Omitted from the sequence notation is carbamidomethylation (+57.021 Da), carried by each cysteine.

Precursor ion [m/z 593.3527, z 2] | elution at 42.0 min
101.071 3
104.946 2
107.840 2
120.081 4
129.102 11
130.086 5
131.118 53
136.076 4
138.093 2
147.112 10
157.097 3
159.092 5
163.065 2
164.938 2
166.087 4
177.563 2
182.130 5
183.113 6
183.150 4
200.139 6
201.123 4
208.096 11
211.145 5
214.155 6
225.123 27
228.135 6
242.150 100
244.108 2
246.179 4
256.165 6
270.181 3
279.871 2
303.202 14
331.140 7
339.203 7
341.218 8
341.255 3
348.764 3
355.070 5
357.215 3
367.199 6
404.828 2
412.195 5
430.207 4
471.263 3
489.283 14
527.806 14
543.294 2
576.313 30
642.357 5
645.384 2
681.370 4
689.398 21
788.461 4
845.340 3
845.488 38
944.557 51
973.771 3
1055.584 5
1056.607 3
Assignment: IQVGVISWGVK
Match probability: 0.99
Modified residues: none
Molecular formula: C56H92N14O14
Intensity explained: 72%
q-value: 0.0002
Organism: Salmo salar
Neutral mass: 1184.691 Da
Order taken from the database: I1-Q2
Fragment ions: 147.11 y1, 246.18 y2, 303.20 y3, 489.28 y4, 576.31 y5, 689.40 y6, 788.46 y7, 845.49 y8, 944.56 y9, 242.15 b2, 341.22 b3, 129.10 y1-18, 130.09 y1-17, 1055.58 y10-17, 527.81 y10-18^2, 225.12 b2-17, 214.16 a2, 157.10 internal-VG, 183.11 internal-IS-18, 200.14 internal-QV-28, 201.12 internal-IS, 228.14 internal-QV, 244.11 internal-WG, 256.17 internal-VGV, 270.18 internal-GVI, 331.14 internal-SWG, 357.22 internal-GVIS, 430.21 internal-SWGV, 101.07 imm. Q, 159.09 imm. W

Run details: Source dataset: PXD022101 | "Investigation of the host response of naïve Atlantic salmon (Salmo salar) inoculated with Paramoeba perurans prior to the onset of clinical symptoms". The sample under study is from Salmo salar. Naive Atlantic salmon were challenged with the amoeba Paramoeba perurans, the cause of amoebic gill disease, and gill and serum were sampled from unchallenged controls and at 2, 3, 4, 7, 9, 11 and 14 days post-inoculation (four fish per timepoint). Label-free proteomics compared each timepoint with naive controls to characterise the early host immune response. This deposit holds serum runs only. Experimental condition: material: blood serum. The proteins were cleaved with trypsin. Run on Q Exactive, fragmented with HCD.